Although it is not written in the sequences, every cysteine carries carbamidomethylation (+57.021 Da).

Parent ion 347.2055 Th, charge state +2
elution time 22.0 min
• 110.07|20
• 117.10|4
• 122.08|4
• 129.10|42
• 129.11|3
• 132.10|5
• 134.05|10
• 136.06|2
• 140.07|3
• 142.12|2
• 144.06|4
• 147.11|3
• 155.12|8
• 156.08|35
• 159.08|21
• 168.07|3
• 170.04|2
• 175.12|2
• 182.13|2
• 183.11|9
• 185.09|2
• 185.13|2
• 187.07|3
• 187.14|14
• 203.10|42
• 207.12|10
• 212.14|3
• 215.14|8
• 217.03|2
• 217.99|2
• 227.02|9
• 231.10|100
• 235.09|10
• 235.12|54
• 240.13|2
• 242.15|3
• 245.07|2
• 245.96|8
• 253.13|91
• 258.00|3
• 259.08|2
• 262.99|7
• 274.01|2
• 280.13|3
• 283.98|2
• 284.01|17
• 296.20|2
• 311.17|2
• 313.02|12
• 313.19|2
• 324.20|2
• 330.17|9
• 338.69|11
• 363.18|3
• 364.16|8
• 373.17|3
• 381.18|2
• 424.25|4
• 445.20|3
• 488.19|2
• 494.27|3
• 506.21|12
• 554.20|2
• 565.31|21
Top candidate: KALQPH 0.99
Mods: none | Calculated monoisotopic mass: 692.3970 Da | Error: -0.7 ppm | Matched intensity: 39% | Protein match: Uroporphyrinogen-III synthase (Mgu, P10746) | Taxon: Homo sapiens
Ions assigned:
- 110.07: immonium H
- 156.08: y1
- 182.13: b2-H2O
- 183.11: b2-NH3
- 212.14: b4-H2O++
- 235.12: y2-H2O
- 253.13: y2
- 296.20: b3-NH3
- 313.19: internal ALQ
- 338.69: p-NH3++
- 363.18: y3-H2O
- 364.16: y3-NH3
- 381.18: y3
- 424.25: b4-NH3
- 494.27: y4
- 565.31: y5

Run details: Sample origin: Homo sapiens. The method of fragmentation was HCD.